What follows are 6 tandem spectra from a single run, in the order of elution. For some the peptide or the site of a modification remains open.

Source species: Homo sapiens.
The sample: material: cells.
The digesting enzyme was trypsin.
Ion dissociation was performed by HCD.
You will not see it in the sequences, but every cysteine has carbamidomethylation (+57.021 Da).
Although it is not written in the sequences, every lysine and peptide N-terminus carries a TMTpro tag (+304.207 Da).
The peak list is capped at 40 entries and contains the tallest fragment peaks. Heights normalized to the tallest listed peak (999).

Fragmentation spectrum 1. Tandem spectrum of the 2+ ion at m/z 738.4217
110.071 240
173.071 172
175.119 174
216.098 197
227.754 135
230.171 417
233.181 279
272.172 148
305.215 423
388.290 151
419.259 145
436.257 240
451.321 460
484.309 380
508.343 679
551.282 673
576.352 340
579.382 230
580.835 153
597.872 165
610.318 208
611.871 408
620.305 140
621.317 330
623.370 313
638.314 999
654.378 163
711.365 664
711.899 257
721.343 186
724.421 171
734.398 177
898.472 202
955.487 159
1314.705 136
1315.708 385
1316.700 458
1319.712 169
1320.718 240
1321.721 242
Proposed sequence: NSDLYGAK, probability 90%
Mods: only the fixed ones
Calculated monoisotopic mass: 1474.8277 Da
Organism: Homo sapiens
Marked peaks: 451.321 (y1+) | 305.215 (intact tag) | 621.317 (b3+) | 579.382 (y3+) | 734.398 (b4+) | 419.259 (b1+)

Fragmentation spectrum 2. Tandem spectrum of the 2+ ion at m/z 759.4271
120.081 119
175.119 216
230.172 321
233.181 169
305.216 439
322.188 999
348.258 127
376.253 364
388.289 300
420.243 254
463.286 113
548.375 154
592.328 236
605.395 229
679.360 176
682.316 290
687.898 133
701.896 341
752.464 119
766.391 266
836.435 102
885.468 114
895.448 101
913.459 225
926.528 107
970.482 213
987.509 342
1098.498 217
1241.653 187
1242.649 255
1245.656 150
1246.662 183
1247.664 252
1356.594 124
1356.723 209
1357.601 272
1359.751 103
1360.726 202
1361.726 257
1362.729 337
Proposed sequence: ASESSFGKP, probability 99%
Mods: only the fixed ones
Calculated monoisotopic mass: 1516.8383 Da
Organism: Homo sapiens
Marked peaks: 305.216 (intact tag) | 376.253 (b1+) | 701.896 (b8++) | 766.391 (b5+) | 592.328 (b3+) | 605.395 (y3+) | 913.459 (b6+) | 970.482 (b7+) | 679.360 (b4+) | 548.375 (y2+) | 348.258 (a1+) | 752.464 (y4+) | 120.081 (F immonium) | 885.468 (a6+) | 463.286 (b2+) | 926.528 (y6+) | 895.448 (b6-H2O+)

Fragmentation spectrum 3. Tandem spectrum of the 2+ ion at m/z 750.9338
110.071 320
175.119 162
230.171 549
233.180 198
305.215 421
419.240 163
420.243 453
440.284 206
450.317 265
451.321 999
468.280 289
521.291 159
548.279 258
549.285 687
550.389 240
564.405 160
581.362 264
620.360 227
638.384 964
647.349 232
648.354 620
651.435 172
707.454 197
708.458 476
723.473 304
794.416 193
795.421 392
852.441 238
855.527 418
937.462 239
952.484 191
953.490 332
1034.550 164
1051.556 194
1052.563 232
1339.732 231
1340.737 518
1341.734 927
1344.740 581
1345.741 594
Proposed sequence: TESWELK, probability 60%; something unlisted, probability 40%
Marked peaks: 451.321 (y1+) | 305.215 (intact tag) | 937.462 (b5+) | 564.405 (y2+)

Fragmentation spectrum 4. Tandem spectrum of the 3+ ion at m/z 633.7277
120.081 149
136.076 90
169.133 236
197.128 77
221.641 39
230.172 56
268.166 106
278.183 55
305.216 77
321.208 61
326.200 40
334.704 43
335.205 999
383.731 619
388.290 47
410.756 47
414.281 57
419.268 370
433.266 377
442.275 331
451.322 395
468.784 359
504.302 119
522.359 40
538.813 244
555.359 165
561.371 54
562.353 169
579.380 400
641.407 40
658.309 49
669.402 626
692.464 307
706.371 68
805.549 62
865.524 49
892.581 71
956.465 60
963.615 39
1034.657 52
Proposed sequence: HINPVAASLIQK, probability 99%
Mods: only the fixed ones
Calculated monoisotopic mass: 1898.1599 Da
Organism: Homo sapiens
Marked peaks: 335.205 (b3++) | 669.402 (b3+) | 383.731 (b4++) | 579.380 (y2+) | 451.322 (y1+) | 433.266 (b5++) | 468.784 (b6++) | 442.275 (b1+) | 692.464 (y3+) | 538.813 (b8-H2O++) | 169.133 (PV-CO internal) | 562.353 (y2-NH3+) | 555.359 (b2+) | 504.302 (b7++) | 268.166 (PVA internal) | 197.128 (PV internal) | 305.216 (intact tag) | 892.581 (y5+) | 805.549 (y4+) | 414.281 (a1+) | 278.183 (b2++) | 561.371 (y2-H2O+) | 1034.657 (y7+) | 865.524 (b5+) | 326.200 (b3-H2O++) | 641.407 (a3+) | 221.641 (b1++) | 963.615 (y6+)

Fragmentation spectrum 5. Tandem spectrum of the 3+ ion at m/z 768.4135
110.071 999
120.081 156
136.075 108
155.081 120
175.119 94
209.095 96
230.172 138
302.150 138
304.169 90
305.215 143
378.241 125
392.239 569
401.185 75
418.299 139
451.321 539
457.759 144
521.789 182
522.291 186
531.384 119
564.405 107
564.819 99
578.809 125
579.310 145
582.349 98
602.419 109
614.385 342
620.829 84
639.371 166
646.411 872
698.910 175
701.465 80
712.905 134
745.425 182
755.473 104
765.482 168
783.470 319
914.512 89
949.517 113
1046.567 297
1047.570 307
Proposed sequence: LLDHMQNTPGFMYK, probability 99%
Mods: only the fixed ones
Calculated monoisotopic mass: 2302.2099 Da
Organism: Homo sapiens
Marked peaks: 110.071 (H immonium) | 646.411 (b3+) | 392.239 (b4++) | 451.321 (y1+) | 614.385 (y2+) | 783.470 (b4+) | 1047.570 (y6+ iso1) | 1046.567 (y6+) | 522.291 (b6++ iso1) | 521.789 (b6++) | 745.425 (y3+) | 120.081 (F immonium) | 579.310 (b7++ iso1) | 457.759 (b5++) | 305.215 (intact tag) | 418.299 (b1+) | 302.150 (PGF internal) | 578.809 (b7++) | 155.081 (PG internal) | 531.384 (b2+) | 949.517 (y5+) | 136.075 (Y immonium) | 755.473 (a4+) | 914.512 (b5+)

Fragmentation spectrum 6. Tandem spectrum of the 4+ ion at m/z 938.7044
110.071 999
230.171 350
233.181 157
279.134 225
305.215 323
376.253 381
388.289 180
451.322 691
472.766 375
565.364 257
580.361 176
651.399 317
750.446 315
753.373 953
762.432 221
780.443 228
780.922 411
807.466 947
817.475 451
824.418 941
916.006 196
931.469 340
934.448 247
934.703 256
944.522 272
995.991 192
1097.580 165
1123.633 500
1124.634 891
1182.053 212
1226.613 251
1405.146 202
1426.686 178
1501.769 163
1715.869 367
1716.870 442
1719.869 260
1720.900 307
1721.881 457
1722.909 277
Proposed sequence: GNILDMVLREDGEDENEEGTASEHGGQNK, probability 90%
Mods: only the fixed ones
Calculated monoisotopic mass: 3750.7888 Da
Organism: Homo sapiens
Marked peaks: 110.071 (H immonium) | 807.466 (y5+) | 451.322 (y1+) | 817.475 (b5+) | 780.922 (b11++) | 472.766 (y6++) | 931.469 (b14++) | 305.215 (intact tag) | 750.446 (y4+) | 944.522 (y6+) | 565.364 (y2+) | 934.703 (prec-NH3++++ iso1) | 934.448 (prec-NH3++++) | 1182.053 (b18++) | 995.991 (b15++)